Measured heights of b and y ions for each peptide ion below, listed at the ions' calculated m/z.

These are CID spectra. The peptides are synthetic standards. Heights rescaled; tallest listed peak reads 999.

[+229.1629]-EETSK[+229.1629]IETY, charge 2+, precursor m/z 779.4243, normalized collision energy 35
638.363 : 999 [b7^2]
688.887 : 519 [b8^2]
573.842 : 350 [b6^2]
517.300 : 320 [b5^2]
1070.593 : 170 [y7]
488.255 : 140 [b2]
1199.636 : 130 [y8]
359.213 : 90 [b1]
969.545 : 80 [y6]
676.335 : 70 [b4]
882.513 : 60 [y5]
589.303 : 50 [b3]
1033.593 : 20 [b5]
1146.677 : 20 [b6]

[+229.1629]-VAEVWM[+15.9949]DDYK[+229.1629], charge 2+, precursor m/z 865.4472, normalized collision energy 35
539.339 : 999 [y2]
1191.555 : 460 [b8]
654.366 : 440 [y3]
529.318 : 400 [b3]
628.387 : 360 [b4]
1076.528 : 240 [b7]
1102.508 : 190 [y6]
814.466 : 180 [b5]
329.239 : 130 [b1]
1401.656 : 130 [y9]
769.393 : 120 [y4]
1201.576 : 110 [y7]
376.276 : 80 [y1]
400.276 : 80 [b2]
916.428 : 70 [y5]
1330.619 : 60 [y8]
961.501 : 40 [b6]
1354.619 : 40 [b9]
601.292 : 10 [y7^2]

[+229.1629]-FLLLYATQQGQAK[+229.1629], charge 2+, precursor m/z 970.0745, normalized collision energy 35
716.491 : 999 [b4]
1223.658 : 979 [y9]
603.407 : 969 [b3]
1060.595 : 769 [y8]
879.554 : 649 [b5]
989.558 : 569 [y7]
1336.742 : 529 [y10]
632.393 : 460 [y4]
490.323 : 440 [b2]
950.591 : 430 [b6]
760.451 : 320 [y5]
377.239 : 270 [b1]
888.510 : 240 [y6]
1051.639 : 240 [b7]
1307.756 : 240 [b9]
376.276 : 230 [y1]
1449.826 : 190 [y11]
1179.698 : 180 [b8]
1563.873 : 180 [b12]
447.313 : 170 [y2]
575.371 : 160 [y3]
1492.836 : 110 [b11]
1562.910 : 110 [y12]
1364.778 : 60 [b10]
725.417 : 20 [y11^2]

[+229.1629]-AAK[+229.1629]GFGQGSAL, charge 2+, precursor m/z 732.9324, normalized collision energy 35
631.867 : 999 [b9^2]
667.385 : 919 [b10^2]
559.840 : 420 [b7^2]
588.351 : 360 [b8^2]
1164.657 : 120 [y10]
933.592 : 110 [b5]
467.300 : 90 [b5^2]
495.810 : 90 [b6^2]
1093.620 : 80 [y9]
301.207 : 60 [b1]
990.614 : 60 [b6]
372.244 : 40 [b2]
786.524 : 40 [b4]
1118.672 : 40 [b7]
532.273 : 20 [y6]
1175.694 : 20 [b8]
679.341 : 10 [y7]

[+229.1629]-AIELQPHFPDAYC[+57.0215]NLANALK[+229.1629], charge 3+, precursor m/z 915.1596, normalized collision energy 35
784.477 : 999 [b5]
509.798 : 609 [b7^2]
1578.815 : 539 [y12]
583.332 : 500 [b8^2]
1000.001 : 390 [b15^2]
1035.519 : 380 [b16^2]
745.477 : 370 [y5]
689.372 : 350 [b10^2]
674.440 : 320 [y4]
789.911 : 320 [y12^2]
1128.059 : 320 [b18^2]
376.276 : 310 [y1]
980.501 : 290 [y15^2]
1092.541 : 290 [b17^2]
1165.657 : 290 [b8]
886.437 : 270 [b13^2]
543.334 : 260 [b3]
943.459 : 260 [b14^2]
1184.601 : 240 [b19^2]
806.422 : 230 [b12^2]
1018.588 : 230 [b7]
1132.635 : 230 [y8]
489.360 : 220 [y2]
560.397 : 210 [y3]
656.418 : 210 [b4]
863.445 : 210 [y13^2]
881.529 : 190 [b6]
1295.698 : 180 [y9]
858.561 : 160 [y6]
1366.735 : 150 [y10]
972.604 : 140 [y7]
724.890 : 120 [b11^2]
1101.072 : 120 [y17^2]
414.291 : 80 [b2]
301.207 : 60 [b1]
486.806 : 40 [y7^2]
683.871 : 40 [y10^2]
1725.883 : 40 [y13]
631.858 : 30 [b9^2]
931.975 : 30 [y14^2]
1044.530 : 30 [y16^2]
1222.136 : 30 [y19^2]
741.385 : 20 [y11^2]
1377.736 : 20 [b10]
1448.774 : 20 [b11]
1481.762 : 20 [y11]
648.353 : 10 [y9^2]
1262.709 : 10 [b9]

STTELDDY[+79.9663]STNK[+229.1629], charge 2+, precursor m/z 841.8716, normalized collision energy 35
1151.482 : 999 [y7]
678.398 : 609 [y4]
747.832 : 470 [y10^2]
1036.455 : 460 [y6]
1264.566 : 320 [y8]
921.428 : 310 [y5]
376.276 : 280 [y1]
490.319 : 280 [y2]
591.366 : 250 [y3]
1005.345 : 210 [b8]
762.315 : 200 [b7]
632.787 : 170 [y8^2]
697.308 : 160 [y9^2]
798.356 : 150 [y11^2]
647.288 : 130 [b6]
532.261 : 110 [b5]
1307.468 : 110 [b11]
419.177 : 80 [b4]
1092.377 : 60 [b9]
1193.425 : 40 [b10]
576.245 : 20 [y7^2]
1393.609 : 10 [y9]

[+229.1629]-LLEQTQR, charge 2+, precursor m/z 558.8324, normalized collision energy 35
585.381 : 999 [b3]
532.284 : 899 [y4]
774.410 : 729 [y6]
713.440 : 549 [b4]
456.338 : 490 [b2]
343.254 : 460 [b1]
942.546 : 390 [b6]
814.487 : 340 [b5]
661.326 : 330 [y5]
175.119 : 150 [y1]
303.178 : 80 [y2]
387.709 : 80 [y6^2]
404.225 : 70 [y3]

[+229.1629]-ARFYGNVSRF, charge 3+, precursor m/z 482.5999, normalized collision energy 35
409.219 : 999 [y3]
519.290 : 999 [b7^2]
562.806 : 999 [b8^2]
679.352 : 999 [y6]
229.158 : 666 [b2^2]
469.756 : 666 [b6^2]
622.331 : 666 [y5]
508.288 : 333 [y4]